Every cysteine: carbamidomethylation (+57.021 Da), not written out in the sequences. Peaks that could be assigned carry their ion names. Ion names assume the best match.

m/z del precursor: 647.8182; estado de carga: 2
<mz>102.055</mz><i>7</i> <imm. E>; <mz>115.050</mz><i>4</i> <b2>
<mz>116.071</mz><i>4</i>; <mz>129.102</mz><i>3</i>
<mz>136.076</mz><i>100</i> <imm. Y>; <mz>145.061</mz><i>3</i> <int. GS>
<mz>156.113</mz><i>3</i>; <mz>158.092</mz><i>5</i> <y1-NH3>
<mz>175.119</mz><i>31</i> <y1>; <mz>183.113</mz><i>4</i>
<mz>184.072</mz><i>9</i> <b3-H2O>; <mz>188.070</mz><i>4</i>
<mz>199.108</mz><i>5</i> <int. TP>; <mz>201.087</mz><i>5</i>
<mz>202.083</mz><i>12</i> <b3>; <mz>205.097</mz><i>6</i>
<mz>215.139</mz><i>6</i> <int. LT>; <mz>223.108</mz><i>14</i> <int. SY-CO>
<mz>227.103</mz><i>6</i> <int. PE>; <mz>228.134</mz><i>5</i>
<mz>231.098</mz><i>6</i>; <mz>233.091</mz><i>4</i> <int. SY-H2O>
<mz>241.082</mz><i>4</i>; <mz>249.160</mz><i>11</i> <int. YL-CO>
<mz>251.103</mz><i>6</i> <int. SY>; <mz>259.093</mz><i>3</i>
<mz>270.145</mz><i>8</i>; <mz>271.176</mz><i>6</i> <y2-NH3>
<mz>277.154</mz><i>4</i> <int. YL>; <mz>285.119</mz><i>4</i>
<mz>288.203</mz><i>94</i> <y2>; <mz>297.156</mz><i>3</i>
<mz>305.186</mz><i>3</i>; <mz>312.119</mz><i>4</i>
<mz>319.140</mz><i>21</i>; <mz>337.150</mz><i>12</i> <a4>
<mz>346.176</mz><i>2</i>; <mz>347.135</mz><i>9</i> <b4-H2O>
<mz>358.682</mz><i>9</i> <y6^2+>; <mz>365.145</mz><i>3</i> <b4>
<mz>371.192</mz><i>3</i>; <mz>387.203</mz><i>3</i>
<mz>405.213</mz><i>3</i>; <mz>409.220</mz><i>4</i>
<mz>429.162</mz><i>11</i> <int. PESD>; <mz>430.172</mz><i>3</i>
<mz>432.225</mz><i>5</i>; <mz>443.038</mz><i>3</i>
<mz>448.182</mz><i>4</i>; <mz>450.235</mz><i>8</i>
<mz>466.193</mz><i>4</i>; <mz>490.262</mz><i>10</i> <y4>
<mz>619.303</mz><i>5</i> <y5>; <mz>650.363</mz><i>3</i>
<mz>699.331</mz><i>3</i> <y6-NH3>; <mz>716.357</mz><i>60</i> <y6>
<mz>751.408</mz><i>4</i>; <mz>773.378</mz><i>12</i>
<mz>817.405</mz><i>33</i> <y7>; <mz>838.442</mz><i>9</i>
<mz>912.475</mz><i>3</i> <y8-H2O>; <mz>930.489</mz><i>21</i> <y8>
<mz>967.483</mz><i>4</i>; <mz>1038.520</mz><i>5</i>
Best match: GGSYLTPESDIR (very high, 99%)
Modifications: none | Elemental formula: C55H87N15O21 | Explained intensity: 75% | Bond coverage: 9 of 11 | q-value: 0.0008 | Measured neutral mass: 1293.622 Da
Apparently also in the isolation window: EEAESTLQSFR (2+, m/z 648.81): b2 259.093, y3 409.220, y5 650.363, y6 751.408, y7 838.442, y8 967.483, y9 1038.520

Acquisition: enzyme=trypsin. These spectra were measured on Q Exactive.